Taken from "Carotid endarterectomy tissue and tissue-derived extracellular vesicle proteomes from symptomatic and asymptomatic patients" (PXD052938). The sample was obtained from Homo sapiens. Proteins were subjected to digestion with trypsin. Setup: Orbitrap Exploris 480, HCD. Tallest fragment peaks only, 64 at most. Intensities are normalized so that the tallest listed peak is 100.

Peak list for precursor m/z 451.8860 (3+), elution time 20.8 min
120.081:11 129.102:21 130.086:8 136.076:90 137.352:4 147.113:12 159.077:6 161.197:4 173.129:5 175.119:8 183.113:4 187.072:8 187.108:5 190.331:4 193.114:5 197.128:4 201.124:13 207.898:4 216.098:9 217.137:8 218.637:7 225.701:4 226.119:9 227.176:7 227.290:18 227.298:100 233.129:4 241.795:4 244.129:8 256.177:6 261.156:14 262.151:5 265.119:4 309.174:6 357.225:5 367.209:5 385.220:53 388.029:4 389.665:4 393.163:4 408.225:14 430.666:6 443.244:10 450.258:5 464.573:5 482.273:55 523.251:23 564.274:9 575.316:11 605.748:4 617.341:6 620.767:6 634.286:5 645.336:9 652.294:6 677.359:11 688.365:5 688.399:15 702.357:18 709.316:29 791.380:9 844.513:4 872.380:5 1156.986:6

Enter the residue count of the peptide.
11 amino acid residues.

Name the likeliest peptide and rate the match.
RVEPYGEN[Deamidated]FNK
Confidence: very strong, 99%
Alternatives: none in contention

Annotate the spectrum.
b(2)-NH3++	120.081
y(1)-H2O	129.102
y(1)-NH3	130.086
immonium Y	136.076
y(1)	147.113
int. GE-CO	159.077
int. GE	187.072
b(3)++	193.114
b(4)-NH3++	233.129
y(2)-NH3	244.129
b(2)	256.177
y(2)	261.156
a(3)	357.225
b(3)-H2O	367.209
b(3)	385.220
y(3)	408.225
b(4)	482.273
y(4)	523.251
a(5)	617.341
y(5)-H2O	634.286
b(5)	645.336
y(5)	652.294
b(6)	702.357
y(6)	709.316
y(7)	872.380

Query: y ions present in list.
y1, y2, y3, y4, y5, y6 and y7.